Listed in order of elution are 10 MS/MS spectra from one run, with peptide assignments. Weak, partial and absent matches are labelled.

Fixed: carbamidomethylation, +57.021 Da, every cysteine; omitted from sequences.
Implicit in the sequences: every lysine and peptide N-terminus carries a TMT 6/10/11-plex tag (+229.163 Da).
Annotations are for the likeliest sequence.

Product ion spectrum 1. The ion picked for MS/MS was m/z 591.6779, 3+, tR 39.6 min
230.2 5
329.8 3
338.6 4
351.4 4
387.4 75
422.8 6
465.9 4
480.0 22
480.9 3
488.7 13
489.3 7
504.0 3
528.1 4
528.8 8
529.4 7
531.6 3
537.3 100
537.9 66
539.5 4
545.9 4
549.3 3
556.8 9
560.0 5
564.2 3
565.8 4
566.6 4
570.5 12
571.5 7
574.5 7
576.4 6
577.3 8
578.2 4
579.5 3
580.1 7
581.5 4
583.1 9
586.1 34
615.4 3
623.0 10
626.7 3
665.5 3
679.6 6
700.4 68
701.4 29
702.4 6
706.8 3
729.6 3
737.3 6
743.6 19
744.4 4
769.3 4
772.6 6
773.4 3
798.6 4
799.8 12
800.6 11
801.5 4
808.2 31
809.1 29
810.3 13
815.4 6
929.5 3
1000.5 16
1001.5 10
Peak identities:
387.4,b3++
480.0,b5++
528.8,b6-NH3++ or b6-H2O++
529.4,y4
537.3,b6++
556.8,b7-H2O++
565.8,b7++
586.1,prec-H2O+++
623.0,b8++
679.6,b9++
700.4,y6
701.4,y6 13C
743.6,b10++
799.8,b11++
815.4,y7
929.5,y8
1000.5,y9
1001.5,y9 13C
Peptide call: AKDANN(deam)GNLQLR [confident, 98%]
Modified residues: deamidation on N6; Error: +9.7 ppm; Precursor neutral mass: 1772.012 Da

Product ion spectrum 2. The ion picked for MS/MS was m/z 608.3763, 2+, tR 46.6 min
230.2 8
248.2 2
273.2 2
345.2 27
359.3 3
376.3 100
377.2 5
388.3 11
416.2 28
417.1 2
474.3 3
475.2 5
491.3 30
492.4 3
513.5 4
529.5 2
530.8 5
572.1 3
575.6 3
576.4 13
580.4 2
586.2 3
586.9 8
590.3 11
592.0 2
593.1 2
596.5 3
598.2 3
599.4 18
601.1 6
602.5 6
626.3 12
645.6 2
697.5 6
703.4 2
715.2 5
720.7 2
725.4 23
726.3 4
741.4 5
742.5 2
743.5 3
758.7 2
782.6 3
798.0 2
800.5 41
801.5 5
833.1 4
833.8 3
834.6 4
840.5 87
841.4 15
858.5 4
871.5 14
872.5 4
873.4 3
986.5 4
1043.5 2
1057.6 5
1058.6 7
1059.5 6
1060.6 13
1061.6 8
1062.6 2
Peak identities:
345.2,b1
359.3,y1-NH3
376.3,y1
377.2,y1 13C
388.3,a2
416.2,b2
417.1,b2 13C
474.3,y2-NH3
491.3,y2
492.4,y2 13C
590.3,y3
599.4,prec-H2O++
626.3,b4
703.4,y4
725.4,b5
726.3,b5 13C
800.5,y5
801.5,y5 13C
840.5,b6
841.4,b6 13C
871.5,y6
872.5,y6 13C
Peptide call: DAPIVN(deam)K [confident, 99%]
Modified residues: deamidation on N6; Error: +8.6 ppm; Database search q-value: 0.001; Precursor neutral mass: 1214.738 Da

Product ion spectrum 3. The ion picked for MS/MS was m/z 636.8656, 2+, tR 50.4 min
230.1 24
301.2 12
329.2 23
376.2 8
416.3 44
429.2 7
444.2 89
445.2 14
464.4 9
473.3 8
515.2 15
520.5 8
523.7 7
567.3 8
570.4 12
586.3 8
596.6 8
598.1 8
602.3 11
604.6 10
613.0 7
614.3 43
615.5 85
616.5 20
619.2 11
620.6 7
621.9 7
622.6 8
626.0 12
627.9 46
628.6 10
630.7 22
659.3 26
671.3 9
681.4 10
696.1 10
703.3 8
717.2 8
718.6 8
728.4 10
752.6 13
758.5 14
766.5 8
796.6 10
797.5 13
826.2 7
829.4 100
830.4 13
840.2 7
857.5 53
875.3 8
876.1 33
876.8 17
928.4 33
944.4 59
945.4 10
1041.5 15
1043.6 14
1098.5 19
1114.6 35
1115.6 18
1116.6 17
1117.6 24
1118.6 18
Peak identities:
301.2,a1
329.2,b1
416.3,y4 or a2
444.2,b2
445.2,b2 13C
515.2,b3
586.3,a4
602.3,y6
614.3,b4
627.9,prec-H2O++
659.3,y7
671.3,b5
728.4,b6
758.5,y8
829.4,y9
830.4,y9 13C
857.5,b7
928.4,b8
944.4,y10
945.4,y10 13C
1041.5,b9
1098.5,b10
Peptide call: VDAVGGEALGR [confident, 99%]
Modified residues: only the fixed ones; Error: +10.2 ppm; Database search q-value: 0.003; Precursor neutral mass: 1271.717 Da; Cleavage: one end was not made by the enzyme

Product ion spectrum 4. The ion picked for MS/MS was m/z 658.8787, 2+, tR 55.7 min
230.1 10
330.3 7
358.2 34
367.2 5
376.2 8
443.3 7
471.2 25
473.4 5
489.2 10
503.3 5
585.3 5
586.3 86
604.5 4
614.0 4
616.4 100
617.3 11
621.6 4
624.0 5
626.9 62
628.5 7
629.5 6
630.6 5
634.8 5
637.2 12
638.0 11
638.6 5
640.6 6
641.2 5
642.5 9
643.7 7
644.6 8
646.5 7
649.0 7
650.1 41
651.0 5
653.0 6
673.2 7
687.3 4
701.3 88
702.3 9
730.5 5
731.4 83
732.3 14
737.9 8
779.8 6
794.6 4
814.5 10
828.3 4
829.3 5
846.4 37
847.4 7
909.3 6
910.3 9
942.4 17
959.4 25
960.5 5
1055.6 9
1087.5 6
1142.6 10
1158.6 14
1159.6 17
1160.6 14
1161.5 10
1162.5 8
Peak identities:
330.3,a1
358.2,b1
443.3,a2
471.2,b2
503.3,y4
586.3,b3
616.4,y5
617.3,y5 13C
650.1,prec-H2O++
701.3,b4
702.3,b4 13C
731.4,y6
732.3,y6 13C
814.5,b5
828.3,y7-H2O
846.4,y7
847.4,y7 13C
942.4,b6
959.4,y8
960.5,y8 13C
1055.6,b7
1142.6,b8
Peptide call: QIN(deam)DIQLSR [confident, 99%]
Modified residues: deamidation on N3; Error: +9.8 ppm; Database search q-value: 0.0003; Precursor neutral mass: 1315.743 Da

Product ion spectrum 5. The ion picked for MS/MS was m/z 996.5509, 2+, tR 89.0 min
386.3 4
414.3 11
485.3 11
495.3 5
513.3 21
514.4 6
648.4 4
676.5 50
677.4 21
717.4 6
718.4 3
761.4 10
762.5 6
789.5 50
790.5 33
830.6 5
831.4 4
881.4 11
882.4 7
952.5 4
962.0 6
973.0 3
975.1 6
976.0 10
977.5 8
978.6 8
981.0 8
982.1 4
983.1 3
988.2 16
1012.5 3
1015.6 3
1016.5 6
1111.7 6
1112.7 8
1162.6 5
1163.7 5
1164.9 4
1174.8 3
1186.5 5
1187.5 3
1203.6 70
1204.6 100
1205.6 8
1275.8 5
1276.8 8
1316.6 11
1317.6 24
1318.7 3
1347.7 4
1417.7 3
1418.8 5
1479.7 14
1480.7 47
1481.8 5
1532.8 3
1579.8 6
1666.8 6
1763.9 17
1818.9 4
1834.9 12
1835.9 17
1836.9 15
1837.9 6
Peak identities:
386.3,a2
414.3,b2
485.3,a3
495.3,b3-H2O
513.3,b3
514.4,b3 13C
648.4,a4
676.5,b4
677.4,b4 13C
717.4,y7
718.4,y7 13C
761.4,a5
789.5,b5
790.5,b5 13C
977.5,y9
1015.6,b7
1162.6,b8
1186.5,y11-NH3
1187.5,y11-NH3 13C
1203.6,y11
1275.8,b9
1316.6,y12
1417.7,b11
1479.7,y13
Peptide call: PSVYIPEFIAANQSAR [confident, 99%]
Modified residues: only the fixed ones; Error: +9.7 ppm; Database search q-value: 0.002; Precursor neutral mass: 1991.087 Da

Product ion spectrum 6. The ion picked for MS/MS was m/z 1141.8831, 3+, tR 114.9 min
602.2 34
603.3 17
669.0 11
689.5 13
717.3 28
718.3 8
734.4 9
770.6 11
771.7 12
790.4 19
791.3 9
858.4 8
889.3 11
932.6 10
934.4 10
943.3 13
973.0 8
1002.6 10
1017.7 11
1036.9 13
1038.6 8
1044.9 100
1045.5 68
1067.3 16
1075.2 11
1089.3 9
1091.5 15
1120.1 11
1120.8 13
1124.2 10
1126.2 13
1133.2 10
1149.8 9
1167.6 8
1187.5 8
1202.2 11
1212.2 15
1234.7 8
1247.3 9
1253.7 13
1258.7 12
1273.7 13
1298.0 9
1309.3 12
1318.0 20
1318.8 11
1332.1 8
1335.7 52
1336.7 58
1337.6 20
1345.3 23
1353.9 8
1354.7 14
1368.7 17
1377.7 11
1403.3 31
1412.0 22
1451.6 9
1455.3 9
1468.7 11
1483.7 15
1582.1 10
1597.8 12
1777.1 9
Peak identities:
602.2,y5
603.3,y5 13C
717.3,y6
718.3,y6 13C
1038.6,b7
1044.9,b17++
1091.5,y9
1247.3,b20++
1253.7,b9
1298.0,b21++
1335.7,y11
1345.3,b22-H2O++
1468.7,b11
1597.8,y13
Peptide call: STFFNVLTNSQASAEN(deam)FPFCTIDPNESR [tentative, 50%] or STFFNVLTNSQASAENFPFCTIDPN(deam)ESR [doubtful, 25%]
Localization is not certain.
Precursor neutral mass: 3422.627 Da

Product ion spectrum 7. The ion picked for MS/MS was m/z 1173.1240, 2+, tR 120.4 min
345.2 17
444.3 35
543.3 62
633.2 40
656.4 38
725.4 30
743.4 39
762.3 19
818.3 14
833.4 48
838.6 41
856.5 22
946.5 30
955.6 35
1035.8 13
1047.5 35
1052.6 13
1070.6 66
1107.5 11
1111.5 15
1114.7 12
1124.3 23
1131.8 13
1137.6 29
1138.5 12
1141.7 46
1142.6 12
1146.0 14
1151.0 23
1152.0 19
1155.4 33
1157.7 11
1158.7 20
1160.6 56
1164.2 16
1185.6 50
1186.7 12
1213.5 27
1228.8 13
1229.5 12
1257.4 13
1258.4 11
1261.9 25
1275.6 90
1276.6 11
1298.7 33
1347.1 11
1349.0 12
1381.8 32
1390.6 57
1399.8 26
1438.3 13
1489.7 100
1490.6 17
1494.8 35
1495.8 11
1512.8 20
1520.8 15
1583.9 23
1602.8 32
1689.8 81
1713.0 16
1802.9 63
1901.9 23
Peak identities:
345.2,b1
444.3,b2
543.3,b3
633.2,y5
656.4,b4
725.4,b5-H2O
743.4,b5
762.3,y6
833.4,y7
838.6,b6-H2O
856.5,b6
946.5,y8
955.6,b7
1047.5,y9
1052.6,b8-H2O
1070.6,b8
1157.7,a9
1160.6,y10
1164.2,prec-H2O++
1185.6,b9
1186.7,b9 13C
1275.6,y11
1276.6,y11 13C
1298.7,b10
1381.8,b11-H2O
1390.6,y12
1399.8,b11
1489.7,y13
1490.6,y13 13C
1494.8,b12-H2O
1495.8,b12-H2O 13C
1512.8,b12
1583.9,b13
1602.8,y14
1689.8,y15
1713.0,b14
1802.9,y16
1901.9,y17
Peptide call: DVVLSIVN(deam)DLTIAESNCPR [confident, 99%]
Modified residues: deamidation on N8; Error: +8.0 ppm; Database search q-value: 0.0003; Precursor neutral mass: 2344.233 Da

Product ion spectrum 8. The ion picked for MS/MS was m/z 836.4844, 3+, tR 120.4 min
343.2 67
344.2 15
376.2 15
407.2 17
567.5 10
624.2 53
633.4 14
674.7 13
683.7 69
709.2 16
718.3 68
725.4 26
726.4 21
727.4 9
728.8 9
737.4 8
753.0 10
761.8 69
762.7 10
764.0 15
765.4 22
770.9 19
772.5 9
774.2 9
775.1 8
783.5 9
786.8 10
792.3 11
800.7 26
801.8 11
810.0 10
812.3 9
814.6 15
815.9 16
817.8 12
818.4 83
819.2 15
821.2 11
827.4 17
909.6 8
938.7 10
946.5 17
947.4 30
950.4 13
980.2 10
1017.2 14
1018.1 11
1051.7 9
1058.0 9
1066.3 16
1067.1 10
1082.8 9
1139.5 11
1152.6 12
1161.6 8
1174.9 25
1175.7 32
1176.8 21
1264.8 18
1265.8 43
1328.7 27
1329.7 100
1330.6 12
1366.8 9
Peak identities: none made
Peptide call: unknown
Precursor neutral mass: 2506.431 Da

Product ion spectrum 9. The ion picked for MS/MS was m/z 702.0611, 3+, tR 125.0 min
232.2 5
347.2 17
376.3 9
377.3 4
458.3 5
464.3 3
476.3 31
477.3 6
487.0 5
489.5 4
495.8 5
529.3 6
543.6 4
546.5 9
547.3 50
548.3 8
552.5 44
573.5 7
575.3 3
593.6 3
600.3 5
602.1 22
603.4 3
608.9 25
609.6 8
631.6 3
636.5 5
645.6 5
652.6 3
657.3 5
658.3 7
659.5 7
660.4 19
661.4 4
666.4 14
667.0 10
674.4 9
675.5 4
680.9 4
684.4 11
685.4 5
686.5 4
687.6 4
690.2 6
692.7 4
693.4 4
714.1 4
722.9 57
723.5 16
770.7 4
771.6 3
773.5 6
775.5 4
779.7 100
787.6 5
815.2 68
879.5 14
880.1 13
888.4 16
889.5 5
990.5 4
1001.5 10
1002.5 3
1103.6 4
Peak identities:
232.2,y2
347.2,y3
458.3,y4-H2O
464.3,b2
476.3,y4
477.3,y4 13C
529.3,y5-H2O
547.3,y5
548.3,y5 13C
552.5,b8++
608.9,b9++
660.4,y6
661.4,y6 13C
666.4,b10++
674.4,b4
675.5,b4 13C
722.9,b11++
773.5,y7
775.5,b5
779.7,b12++
815.2,b13++
879.5,b14++
888.4,y8
889.5,y8 13C
990.5,b7
1001.5,y9
1002.5,y9 13C
1103.6,b8
Peptide call: FSPLTTNLIN(deam)LLAEN(deam)GR [confident, 99%]
Modified residues: deamidation on N10 and deamidation on N15; Error: +9.5 ppm; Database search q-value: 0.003; Precursor neutral mass: 2103.161 Da

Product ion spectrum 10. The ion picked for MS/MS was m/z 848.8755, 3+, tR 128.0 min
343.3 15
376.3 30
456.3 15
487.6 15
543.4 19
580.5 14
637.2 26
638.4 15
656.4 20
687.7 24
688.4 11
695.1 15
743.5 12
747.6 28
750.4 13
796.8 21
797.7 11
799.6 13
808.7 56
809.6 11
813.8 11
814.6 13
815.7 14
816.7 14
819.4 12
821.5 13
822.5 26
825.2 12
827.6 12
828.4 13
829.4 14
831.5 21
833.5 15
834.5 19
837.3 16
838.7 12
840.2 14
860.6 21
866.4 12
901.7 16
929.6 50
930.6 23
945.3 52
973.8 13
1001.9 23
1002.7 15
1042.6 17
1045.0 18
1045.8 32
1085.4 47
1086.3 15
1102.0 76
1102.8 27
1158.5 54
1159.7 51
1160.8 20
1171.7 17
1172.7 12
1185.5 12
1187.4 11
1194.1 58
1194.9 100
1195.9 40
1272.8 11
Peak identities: none made
Peptide call: unidentified
Precursor neutral mass: 2543.605 Da

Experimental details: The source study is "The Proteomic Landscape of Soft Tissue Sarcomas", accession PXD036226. Sample source (organism): Homo sapiens. Sample details: material: formalin-fixed paraffin-embedded tumour tissue; clinical group: soft tissue sarcoma; mixed: 10 sarcoma patient samples plus pooled reference; fraction: high-pH fraction 04. Proteins were cut into peptides with trypsin. Data were collected with CID fragmentation on Orbitrap Fusion Lumos. The fragment scans are low resolution (about ±0.5 m/z).